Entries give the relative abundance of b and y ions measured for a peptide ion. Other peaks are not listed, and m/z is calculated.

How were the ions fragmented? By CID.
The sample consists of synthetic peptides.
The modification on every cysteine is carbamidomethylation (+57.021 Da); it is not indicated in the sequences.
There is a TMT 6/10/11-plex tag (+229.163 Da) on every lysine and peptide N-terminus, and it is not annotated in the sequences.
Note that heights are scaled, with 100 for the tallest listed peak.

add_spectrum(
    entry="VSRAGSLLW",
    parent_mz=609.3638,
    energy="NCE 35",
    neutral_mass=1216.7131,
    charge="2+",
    data=[(205.097, 7, "y1"), (318.181, 8, "y2"), (329.239, 7, "b1"), (350.719, 2, "b5++"), (394.235, 12, "b6++"), (416.271, 2, "b2"), (450.777, 50, "b7++"), (507.319, 100, "b8++"), (572.372, 4, "b3"), (643.409, 1, "b4"), (700.430, 1, "b5"), (787.462, 4, "b6"), (802.457, 2, "y7"), (889.489, 17, "y8"), (900.546, 18, "b7"), (1013.630, 19, "b8")]
)

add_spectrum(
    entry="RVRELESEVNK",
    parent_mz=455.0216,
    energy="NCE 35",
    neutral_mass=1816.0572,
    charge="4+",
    data=[(214.485, 2, "b3+++"), (245.663, 7, "y2++"), (257.499, 2, "b4+++"), (295.197, 7, "y3++"), (321.224, 2, "b3++"), (338.208, 6, "b6+++"), (367.219, 4, "b7+++"), (376.276, 23, "y1"), (385.745, 2, "b4++"), (410.233, 60, "b8+++"), (442.287, 5, "b5++"), (443.256, 100, "b9+++"), (444.916, 5, "y9+++"), (481.270, 43, "b10+++"), (485.340, 1, "b2"), (490.319, 57, "y2"), (506.809, 4, "b6++"), (524.298, 2, "y7++"), (550.325, 4, "b7++"), (588.819, 4, "y8++"), (589.387, 6, "y3"), (614.846, 75, "b8++"), (664.380, 31, "b9++")]
)

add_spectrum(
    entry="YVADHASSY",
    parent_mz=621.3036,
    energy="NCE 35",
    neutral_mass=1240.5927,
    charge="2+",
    data=[(182.081, 1, "y1"), (269.113, 3, "y2"), (356.145, 2, "y3"), (393.234, 3, "b1"), (408.216, 75, "b5++"), (427.182, 2, "y4"), (443.735, 100, "b6++"), (487.251, 78, "b7++"), (492.302, 4, "b2"), (530.767, 36, "b8++"), (563.339, 6, "b3"), (564.241, 10, "y5"), (678.366, 39, "b4"), (679.268, 13, "y6"), (750.305, 2, "y7"), (815.425, 24, "b5"), (849.374, 1, "y8"), (886.462, 13, "b6"), (973.494, 1, "b7")]
)

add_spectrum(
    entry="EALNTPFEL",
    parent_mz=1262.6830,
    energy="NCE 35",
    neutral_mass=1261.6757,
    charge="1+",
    data=[(359.213, 4, "b1"), (430.250, 17, "b2"), (505.266, 4, "y4"), (543.334, 26, "b3"), (606.313, 1, "y5"), (657.377, 55, "b4"), (758.425, 100, "b5"), (855.477, 2, "b6"), (904.477, 3, "y8"), (1002.546, 20, "b7"), (1131.588, 77, "b8")]
)

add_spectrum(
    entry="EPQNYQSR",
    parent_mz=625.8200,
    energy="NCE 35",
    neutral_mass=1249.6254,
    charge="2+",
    data=[(262.151, 1, "y2"), (359.213, 42, "b1"), (390.210, 2, "y3"), (398.191, 1, "y6++"), (446.717, 5, "y7++"), (456.266, 3, "b2"), (553.273, 4, "y4"), (584.324, 9, "b3"), (667.316, 4, "y5"), (698.367, 13, "b4"), (795.374, 2, "y6"), (861.430, 11, "b5"), (892.427, 100, "y7"), (989.489, 8, "b6"), (1076.521, 8, "b7")]
)